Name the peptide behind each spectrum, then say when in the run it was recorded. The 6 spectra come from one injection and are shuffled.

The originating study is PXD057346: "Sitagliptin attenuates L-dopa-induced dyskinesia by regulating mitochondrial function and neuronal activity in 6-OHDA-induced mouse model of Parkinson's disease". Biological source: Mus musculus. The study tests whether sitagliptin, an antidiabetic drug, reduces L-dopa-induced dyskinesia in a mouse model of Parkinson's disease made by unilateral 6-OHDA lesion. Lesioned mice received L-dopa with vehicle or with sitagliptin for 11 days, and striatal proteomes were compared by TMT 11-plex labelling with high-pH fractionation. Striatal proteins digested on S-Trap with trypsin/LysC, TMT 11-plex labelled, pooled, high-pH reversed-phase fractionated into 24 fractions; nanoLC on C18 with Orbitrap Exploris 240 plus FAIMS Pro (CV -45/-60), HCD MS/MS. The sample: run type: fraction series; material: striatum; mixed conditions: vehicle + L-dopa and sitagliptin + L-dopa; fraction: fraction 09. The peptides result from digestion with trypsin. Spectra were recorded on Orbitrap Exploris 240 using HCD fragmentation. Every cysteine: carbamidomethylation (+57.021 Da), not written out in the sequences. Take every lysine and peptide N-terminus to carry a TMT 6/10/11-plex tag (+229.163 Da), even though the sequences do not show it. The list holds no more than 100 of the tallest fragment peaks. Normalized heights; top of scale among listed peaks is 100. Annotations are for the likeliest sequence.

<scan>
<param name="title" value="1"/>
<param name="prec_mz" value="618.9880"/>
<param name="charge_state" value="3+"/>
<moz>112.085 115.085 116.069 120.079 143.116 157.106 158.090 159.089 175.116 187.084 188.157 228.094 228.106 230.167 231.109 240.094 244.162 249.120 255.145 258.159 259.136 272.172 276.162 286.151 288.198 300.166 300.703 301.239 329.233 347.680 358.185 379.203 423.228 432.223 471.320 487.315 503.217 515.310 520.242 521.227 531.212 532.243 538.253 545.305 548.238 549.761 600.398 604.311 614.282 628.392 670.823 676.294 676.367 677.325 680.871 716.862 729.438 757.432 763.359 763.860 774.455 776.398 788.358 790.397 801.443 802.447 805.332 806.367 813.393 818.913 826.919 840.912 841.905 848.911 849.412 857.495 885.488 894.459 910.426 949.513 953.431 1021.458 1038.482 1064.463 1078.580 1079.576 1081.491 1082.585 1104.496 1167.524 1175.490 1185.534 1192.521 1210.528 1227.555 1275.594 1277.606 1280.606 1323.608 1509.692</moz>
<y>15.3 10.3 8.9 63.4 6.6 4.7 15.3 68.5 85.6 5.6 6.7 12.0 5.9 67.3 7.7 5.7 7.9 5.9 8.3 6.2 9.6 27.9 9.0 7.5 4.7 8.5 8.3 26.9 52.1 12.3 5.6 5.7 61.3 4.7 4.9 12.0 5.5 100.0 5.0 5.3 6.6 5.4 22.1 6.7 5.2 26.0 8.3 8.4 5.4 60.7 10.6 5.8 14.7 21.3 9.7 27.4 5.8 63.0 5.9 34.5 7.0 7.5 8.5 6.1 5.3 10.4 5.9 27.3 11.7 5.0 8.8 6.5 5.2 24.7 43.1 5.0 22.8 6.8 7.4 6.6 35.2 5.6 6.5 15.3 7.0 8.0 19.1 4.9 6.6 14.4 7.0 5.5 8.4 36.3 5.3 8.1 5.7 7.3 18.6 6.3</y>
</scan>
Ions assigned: 175.116 -> y1, 276.162 -> y2, 423.228 -> y3, 538.253 -> y4, 347.680 -> y5++, 549.761 -> y8++, 1227.555 -> y9, 614.282 -> y9++, 670.823 -> y10++, 763.860 -> y11++, 329.233 -> b1, 515.310 -> b2, 628.392 -> b3, 757.432 -> b4, 885.488 -> b5, 716.862 -> b9++, 790.397 -> b10++, 840.912 -> b11++, 157.106 -> y1-H2O, 158.090 -> y1-NH3, 259.136 -> y2-NH3, 520.242 -> y4-H2O, 521.227 -> y4-NH3, 677.325 -> y5-NH3, 806.367 -> y6-NH3, 953.431 -> y7-NH3, 1081.491 -> y8-NH3, 1210.528 -> y9-NH3, 1323.608 -> y10-NH3, 1509.692 -> y11-NH3, 301.239 -> a1, 487.315 -> a2, 600.398 -> a3, 729.438 -> a4, 857.495 -> a5, 231.109 -> internal-FT-H2O, 249.120 -> internal-FT, 272.172 -> internal-WI-CO, 300.166 -> internal-WI, 548.238 -> internal-FERD, 112.085 -> immonium R-NH3, 120.079 -> immonium F, 159.089 -> immonium W, 230.167 -> cleaved tag
Candidates, best first:
  VWIEQFERDFTR [confident, 99%]
tR = 90.3 min

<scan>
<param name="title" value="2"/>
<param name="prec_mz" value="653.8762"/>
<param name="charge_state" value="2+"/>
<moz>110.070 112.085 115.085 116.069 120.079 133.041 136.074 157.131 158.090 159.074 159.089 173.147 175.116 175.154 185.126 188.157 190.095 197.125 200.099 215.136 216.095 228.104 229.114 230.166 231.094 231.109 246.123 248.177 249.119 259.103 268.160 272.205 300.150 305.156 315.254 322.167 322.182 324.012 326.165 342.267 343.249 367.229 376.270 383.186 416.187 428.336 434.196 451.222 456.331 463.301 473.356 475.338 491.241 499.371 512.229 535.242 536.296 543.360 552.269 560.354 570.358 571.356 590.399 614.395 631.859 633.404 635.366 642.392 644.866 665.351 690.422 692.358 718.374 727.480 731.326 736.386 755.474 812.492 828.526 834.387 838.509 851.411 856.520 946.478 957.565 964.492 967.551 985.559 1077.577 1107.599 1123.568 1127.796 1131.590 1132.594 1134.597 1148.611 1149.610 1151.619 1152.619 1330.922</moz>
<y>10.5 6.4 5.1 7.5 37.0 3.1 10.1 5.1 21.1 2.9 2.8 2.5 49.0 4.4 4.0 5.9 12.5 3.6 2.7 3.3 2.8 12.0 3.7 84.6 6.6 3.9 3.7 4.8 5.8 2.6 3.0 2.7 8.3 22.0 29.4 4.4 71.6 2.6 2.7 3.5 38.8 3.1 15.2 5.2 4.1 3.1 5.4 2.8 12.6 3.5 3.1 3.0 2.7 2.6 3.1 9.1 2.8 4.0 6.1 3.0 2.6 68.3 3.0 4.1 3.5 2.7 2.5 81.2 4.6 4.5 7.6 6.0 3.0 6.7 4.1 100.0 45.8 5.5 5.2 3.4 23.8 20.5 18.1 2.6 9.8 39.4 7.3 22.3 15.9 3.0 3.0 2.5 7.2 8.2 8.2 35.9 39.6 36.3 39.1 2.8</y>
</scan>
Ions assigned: 175.116 -> y1, 322.182 -> y2, 451.222 -> y3, 552.269 -> y4, 665.351 -> y5, 736.386 -> y6, 851.411 -> y7, 964.492 -> y8, 343.249 -> b1, 456.331 -> b2, 571.356 -> b3, 642.392 -> b4, 755.474 -> b5, 856.520 -> b6, 985.559 -> b7, 158.090 -> y1-NH3, 305.156 -> y2-NH3, 434.196 -> y3-NH3, 535.242 -> y4-NH3, 718.374 -> y6-H2O, 834.387 -> y7-NH3, 946.478 -> y8-H2O, 838.509 -> b6-H2O, 967.551 -> b7-H2O, 315.254 -> a1, 428.336 -> a2, 543.360 -> a3, 614.395 -> a4, 727.480 -> a5, 828.526 -> a6, 957.565 -> a7, 644.866 -> p-H2O++, 157.131 -> internal-AL-CO, 185.126 -> internal-AL, 197.125 -> internal-LT-H2O, 215.136 -> internal-LT, 229.114 -> internal-LD, 231.094 -> internal-TE, 300.150 -> internal-LDA, 491.241 -> internal-LTEF, 112.085 -> immonium R-NH3, 120.079 -> immonium F, 230.166 -> cleaved tag
Candidates, best first:
  ILDALTEFR [confident, 99%]
tR = 96.8 min

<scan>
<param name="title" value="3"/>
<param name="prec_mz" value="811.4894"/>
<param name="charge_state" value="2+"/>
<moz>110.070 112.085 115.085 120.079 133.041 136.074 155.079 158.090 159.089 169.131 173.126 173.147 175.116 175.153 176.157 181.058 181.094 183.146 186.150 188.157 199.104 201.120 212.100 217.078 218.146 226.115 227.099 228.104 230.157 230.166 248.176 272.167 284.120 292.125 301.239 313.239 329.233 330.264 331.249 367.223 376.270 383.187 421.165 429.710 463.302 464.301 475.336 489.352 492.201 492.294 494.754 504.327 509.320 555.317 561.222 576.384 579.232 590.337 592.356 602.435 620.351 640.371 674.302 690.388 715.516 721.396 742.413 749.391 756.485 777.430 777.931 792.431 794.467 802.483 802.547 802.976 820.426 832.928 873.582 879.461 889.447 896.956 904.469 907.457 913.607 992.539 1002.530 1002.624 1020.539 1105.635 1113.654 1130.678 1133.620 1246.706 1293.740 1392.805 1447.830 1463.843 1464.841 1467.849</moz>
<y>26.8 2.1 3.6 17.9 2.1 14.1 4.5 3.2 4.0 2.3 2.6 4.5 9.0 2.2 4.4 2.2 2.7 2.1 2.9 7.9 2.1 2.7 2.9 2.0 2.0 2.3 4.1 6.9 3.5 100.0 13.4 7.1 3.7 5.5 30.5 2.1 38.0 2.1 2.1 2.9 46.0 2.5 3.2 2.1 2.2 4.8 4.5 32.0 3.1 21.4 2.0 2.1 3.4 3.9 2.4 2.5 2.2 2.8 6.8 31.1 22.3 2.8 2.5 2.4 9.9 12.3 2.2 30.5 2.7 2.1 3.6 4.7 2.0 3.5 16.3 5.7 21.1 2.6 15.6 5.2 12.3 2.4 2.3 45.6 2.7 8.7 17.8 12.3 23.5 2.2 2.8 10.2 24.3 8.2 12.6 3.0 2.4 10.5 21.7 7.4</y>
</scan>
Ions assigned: 376.270 -> y1, 489.352 -> y2, 602.435 -> y3, 715.516 -> y4, 802.547 -> y5, 873.582 -> y6, 1002.624 -> y7, 1130.678 -> y8, 1293.740 -> y9, 329.233 -> b1, 492.294 -> b2, 620.351 -> b3, 749.391 -> b4, 820.426 -> b5, 907.457 -> b6, 1020.539 -> b7, 1133.620 -> b8, 1246.706 -> b9, 1113.654 -> y8-NH3, 889.447 -> b6-H2O, 1002.530 -> b7-H2O, 301.239 -> a1, 464.301 -> a2, 592.356 -> a3, 721.396 -> a4, 792.431 -> a5, 879.461 -> a6, 992.539 -> a7, 802.483 -> p-H2O++, 802.976 -> p-NH3++, 173.126 -> internal-SI-CO, 201.120 -> internal-SI, 292.125 -> internal-YQ, 421.165 -> internal-YQE, 492.201 -> internal-YQEA, 136.074 -> immonium Y, 230.166 -> cleaved tag
Candidates, best first:
  VYQEASIILK [confident, 99%]
tR = 78.4 min

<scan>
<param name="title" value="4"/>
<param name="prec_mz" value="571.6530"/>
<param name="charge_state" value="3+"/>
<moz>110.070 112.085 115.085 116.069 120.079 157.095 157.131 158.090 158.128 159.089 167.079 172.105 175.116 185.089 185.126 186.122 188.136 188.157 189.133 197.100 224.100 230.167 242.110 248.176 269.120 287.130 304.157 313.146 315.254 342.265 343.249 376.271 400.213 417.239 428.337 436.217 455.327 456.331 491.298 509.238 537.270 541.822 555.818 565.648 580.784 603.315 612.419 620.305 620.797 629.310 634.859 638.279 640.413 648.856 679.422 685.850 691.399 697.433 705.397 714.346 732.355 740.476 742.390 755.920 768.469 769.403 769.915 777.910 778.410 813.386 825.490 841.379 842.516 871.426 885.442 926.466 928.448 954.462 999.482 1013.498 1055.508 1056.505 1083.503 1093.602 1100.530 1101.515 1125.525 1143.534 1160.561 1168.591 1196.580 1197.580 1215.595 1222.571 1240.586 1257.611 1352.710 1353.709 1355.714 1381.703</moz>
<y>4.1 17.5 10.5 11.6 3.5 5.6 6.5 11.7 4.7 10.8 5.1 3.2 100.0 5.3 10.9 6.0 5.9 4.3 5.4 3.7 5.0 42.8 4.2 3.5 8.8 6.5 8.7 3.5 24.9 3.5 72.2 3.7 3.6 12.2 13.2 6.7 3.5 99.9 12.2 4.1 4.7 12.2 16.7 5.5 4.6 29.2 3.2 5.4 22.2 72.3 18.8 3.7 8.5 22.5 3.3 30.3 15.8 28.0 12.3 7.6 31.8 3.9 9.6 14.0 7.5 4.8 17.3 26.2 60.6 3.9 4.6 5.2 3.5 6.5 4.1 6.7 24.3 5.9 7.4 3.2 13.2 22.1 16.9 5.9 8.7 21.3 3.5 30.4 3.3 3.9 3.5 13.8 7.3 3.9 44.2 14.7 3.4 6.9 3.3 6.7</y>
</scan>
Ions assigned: 175.116 -> y1, 304.157 -> y2, 417.239 -> y3, 603.315 -> y4, 732.355 -> y5, 537.270 -> y9++, 1160.561 -> y10, 580.784 -> y10++, 1257.611 -> y11, 629.310 -> y11++, 685.850 -> y12++, 343.249 -> b1, 456.331 -> b2, 640.413 -> b4, 697.433 -> b5, 768.469 -> b6, 825.490 -> b7, 491.298 -> b8++, 555.818 -> b9++, 648.856 -> b10++, 705.397 -> b11++, 769.915 -> b12++, 158.090 -> y1-NH3, 287.130 -> y2-NH3, 400.213 -> y3-NH3, 714.346 -> y5-H2O, 871.426 -> y6-NH3, 436.217 -> y6-NH3++, 928.448 -> y7-NH3, 999.482 -> y8-NH3, 1056.505 -> y9-NH3, 1143.534 -> y10-NH3, 1240.586 -> y11-NH3, 620.305 -> y11-H2O++, 620.797 -> y11-NH3++, 679.422 -> b5-H2O, 1093.602 -> b9-NH3, 315.254 -> a1, 428.337 -> a2, 612.419 -> a4, 740.476 -> a6, 565.648 -> p-H2O+++, 157.095 -> internal-PS-CO, 167.079 -> internal-PS-H2O, 185.089 -> internal-PS, 224.100 -> internal-PSG-H2O, 242.110 -> internal-PSG, 313.146 -> internal-PSGA, 112.085 -> immonium R-NH3, 159.089 -> immonium W, 230.167 -> cleaved tag
Candidates, best first:
  LIPSGAGREWLER [confident, 99%]
tR = 61.7 min

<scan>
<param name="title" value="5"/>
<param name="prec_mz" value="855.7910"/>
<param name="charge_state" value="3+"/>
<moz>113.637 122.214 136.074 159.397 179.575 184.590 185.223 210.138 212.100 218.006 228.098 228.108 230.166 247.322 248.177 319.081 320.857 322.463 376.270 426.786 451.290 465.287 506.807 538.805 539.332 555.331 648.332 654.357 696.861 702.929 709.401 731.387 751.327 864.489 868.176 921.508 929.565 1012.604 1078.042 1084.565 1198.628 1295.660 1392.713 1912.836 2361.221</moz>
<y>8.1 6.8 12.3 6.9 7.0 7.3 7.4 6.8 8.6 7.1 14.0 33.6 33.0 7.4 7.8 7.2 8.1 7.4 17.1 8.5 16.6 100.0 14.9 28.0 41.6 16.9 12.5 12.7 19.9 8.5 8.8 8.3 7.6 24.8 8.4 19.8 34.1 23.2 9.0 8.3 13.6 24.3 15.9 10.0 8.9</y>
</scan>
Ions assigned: 376.270 -> y1, 539.332 -> y2, 654.357 -> y3, 864.489 -> y5, 921.508 -> y6, 1084.565 -> y7, 1295.660 -> y10, 648.332 -> y10++, 1392.713 -> y11, 696.861 -> y11++, 929.565 -> b4, 465.287 -> b4++, 538.805 -> b5++, 1012.604 -> b5-CH4SO, 212.100 -> internal-PGG, 136.074 -> immonium Y, 230.166 -> cleaved tag
Candidates, best first:
  VKQDM(ox)PPPGGYGPIDYK [confident, 99%]
tR = 63.1 min

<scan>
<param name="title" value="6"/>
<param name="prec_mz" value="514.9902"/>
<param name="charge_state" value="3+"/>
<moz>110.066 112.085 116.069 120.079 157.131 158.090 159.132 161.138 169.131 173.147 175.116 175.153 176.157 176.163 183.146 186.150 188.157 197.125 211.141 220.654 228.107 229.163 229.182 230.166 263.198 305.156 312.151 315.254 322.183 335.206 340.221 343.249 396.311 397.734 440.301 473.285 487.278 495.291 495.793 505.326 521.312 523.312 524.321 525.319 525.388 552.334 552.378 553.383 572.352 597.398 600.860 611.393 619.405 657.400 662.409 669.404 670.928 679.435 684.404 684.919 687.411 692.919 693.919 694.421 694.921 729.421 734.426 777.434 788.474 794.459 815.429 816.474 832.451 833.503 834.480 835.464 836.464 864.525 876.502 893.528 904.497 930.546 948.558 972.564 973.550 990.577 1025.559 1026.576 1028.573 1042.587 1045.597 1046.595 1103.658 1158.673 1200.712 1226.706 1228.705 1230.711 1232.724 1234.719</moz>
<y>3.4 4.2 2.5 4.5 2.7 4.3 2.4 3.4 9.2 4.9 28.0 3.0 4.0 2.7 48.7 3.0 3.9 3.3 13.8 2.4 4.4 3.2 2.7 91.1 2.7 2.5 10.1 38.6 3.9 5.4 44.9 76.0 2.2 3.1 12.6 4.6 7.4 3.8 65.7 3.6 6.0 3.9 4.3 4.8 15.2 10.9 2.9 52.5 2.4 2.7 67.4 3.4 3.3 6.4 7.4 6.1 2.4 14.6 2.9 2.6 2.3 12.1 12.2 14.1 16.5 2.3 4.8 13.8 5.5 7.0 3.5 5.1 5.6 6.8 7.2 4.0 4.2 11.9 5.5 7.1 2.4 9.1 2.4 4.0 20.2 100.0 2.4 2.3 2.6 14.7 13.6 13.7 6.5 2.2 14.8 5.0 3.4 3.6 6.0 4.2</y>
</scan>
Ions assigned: 175.116 -> y1, 322.183 -> y2, 679.435 -> y3, 340.221 -> y3++, 794.459 -> y4, 397.734 -> y4++, 893.528 -> y5, 990.577 -> y6, 495.793 -> y6++, 1103.658 -> y7, 552.334 -> y7++, 1200.712 -> y8, 600.860 -> y8++, 343.249 -> b1, 440.301 -> b2, 553.383 -> b3, 864.525 -> b6, 611.393 -> b7++, 158.090 -> y1-NH3, 305.156 -> y2-NH3, 662.409 -> y3-NH3, 777.434 -> y4-NH3, 876.502 -> y5-NH3, 972.564 -> y6-H2O, 973.550 -> y6-NH3, 487.278 -> y6-NH3++, 315.254 -> a1, 525.388 -> a3, 169.131 -> internal-PV-CO, 183.146 -> internal-PI-CO, 197.125 -> internal-PV, 211.141 -> internal-PI, 312.151 -> internal-PVD, 473.285 -> internal-DK, 505.326 -> internal-KF, 572.352 -> internal-VDK, 669.404 -> internal-PVDK, 816.474 -> internal-PVDKF, 112.085 -> immonium R-NH3, 120.079 -> immonium F, 230.166 -> cleaved tag
Candidates, best first:
  LPIPVDKFR [confident, 99%]
tR = 72.9 min